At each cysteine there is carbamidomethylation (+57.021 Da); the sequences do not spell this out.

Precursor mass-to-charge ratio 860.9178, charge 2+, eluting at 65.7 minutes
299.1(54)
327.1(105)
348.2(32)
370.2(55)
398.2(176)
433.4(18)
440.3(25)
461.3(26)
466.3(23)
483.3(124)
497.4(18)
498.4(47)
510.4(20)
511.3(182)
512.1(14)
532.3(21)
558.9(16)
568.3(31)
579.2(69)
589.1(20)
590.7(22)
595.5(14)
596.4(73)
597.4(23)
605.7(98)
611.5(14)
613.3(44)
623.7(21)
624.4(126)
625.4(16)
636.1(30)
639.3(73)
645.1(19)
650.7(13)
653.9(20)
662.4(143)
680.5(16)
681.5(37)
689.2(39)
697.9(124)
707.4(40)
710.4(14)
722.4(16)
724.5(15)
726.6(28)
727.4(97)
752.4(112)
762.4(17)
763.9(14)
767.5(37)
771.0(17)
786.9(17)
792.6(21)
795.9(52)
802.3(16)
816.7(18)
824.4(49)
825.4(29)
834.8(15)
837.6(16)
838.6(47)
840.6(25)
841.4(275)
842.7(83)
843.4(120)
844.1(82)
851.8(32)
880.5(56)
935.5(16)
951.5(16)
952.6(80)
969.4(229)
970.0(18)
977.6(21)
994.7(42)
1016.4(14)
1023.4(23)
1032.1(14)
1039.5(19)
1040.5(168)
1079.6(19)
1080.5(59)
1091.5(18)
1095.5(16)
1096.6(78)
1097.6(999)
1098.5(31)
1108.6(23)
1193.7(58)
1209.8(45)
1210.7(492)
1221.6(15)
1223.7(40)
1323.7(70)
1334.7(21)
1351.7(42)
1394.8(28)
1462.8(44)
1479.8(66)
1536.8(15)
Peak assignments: [(498.4, "y4"), (613.3, "y5 +D"), (727.4, "y6 +N"), (841.4, "y7 +N"), (969.4, "y8 +Q"), (1040.5, "y9 +A"), (1097.6, "y10 +G"), (1210.7, "y11 +I"), (605.7, "y11 2+"), (662.4, "y12 2+ +I"), (1394.8, "y13 +A"), (697.9, "y13 2+"), (327.1, "b2 +YY"), (398.2, "b3 +A"), (511.3, "b4 +I"), (624.4, "b5 +I"), (681.5, "b6 +G"), (752.4, "b7 +A"), (880.5, "b8 +Q"), (994.7, "b9 +N"), (1108.6, "b10 +N"), (1223.7, "b11 +D"), (1351.7, "b12 +Q"), (1479.8, "b13 +Q"), (1536.8, "b14 +G"), (824.4, "y7-NH3"), (1023.4, "y9-NH3"), (977.6, "b9-NH3"), (1334.7, "b12-NH3"), (1462.8, "b13-NH3"), (299.1, "a2"), (483.3, "a4"), (512.1, "b4 isotope"), (625.4, "b5 isotope"), (825.4, "y7-NH3 isotope"), (1098.5, "y10 isotope")]
Leading candidate: YYAIIGAQNNDQQGR[Label:13C(6)15N(4)]
Reliability: near certain
Lower-ranked matches: none
Precursor mass error: +0.4 ppm
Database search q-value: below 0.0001
Protein: Sucrose-6-phosphate hydrolase (scrB, A0A0H3K9M9)
Residues: 179-193
Stretches of unproven order: none

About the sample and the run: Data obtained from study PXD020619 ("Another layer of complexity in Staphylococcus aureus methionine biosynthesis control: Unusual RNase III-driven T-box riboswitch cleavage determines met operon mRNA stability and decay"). Sample species: Staphylococcus aureus subsp. aureus str. Newman. Enzyme used for proteolysis: trypsin. These are CID spectra. Fragment masses are of low resolution, good to about 0.5 m/z.